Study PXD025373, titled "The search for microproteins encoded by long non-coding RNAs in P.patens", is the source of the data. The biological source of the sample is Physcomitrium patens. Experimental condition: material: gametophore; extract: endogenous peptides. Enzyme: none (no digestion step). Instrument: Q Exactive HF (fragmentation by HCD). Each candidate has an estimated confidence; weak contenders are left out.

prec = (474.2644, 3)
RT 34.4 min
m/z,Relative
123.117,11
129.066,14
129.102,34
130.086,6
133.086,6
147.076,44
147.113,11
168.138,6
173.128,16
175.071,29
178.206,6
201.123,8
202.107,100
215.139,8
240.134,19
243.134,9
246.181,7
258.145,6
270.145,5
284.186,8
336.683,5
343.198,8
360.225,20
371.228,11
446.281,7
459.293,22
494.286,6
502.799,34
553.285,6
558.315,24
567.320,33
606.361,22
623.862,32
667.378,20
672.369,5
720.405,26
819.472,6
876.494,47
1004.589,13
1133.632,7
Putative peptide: SSIEKGVNFVNVK [99%]
PTMs: none
Molecular formula: C63H105N17O20
Monoisotopic mass: 1419.7722 Da
Intensity explained: 75%
Cleavages seen: 12 of 12
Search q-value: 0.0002
Measured neutral mass: 1419.771 Da
Annotated peaks:
876.494,y8
147.076,a2
502.799,y9^2
129.102,y1-H2O
567.320,y10^2
623.862,y11^2
175.071,b2
720.405,y6
558.315,y10-H2O^2
606.361,y5
459.293,y4
360.225,y3
667.378,y12^2
240.134,EK-H2O internal
173.128,SI-CO internal
1004.589,y9
147.113,y1
371.228,IEK internal
243.134,IE internal
215.139,IE-CO internal
343.198,y3-NH3
201.123,SI internal
246.181,y2
1133.632,y10
494.286,y9-NH3^2
819.472,y7
130.086,y1-NH3
258.145,EK internal
270.145,b3-H2O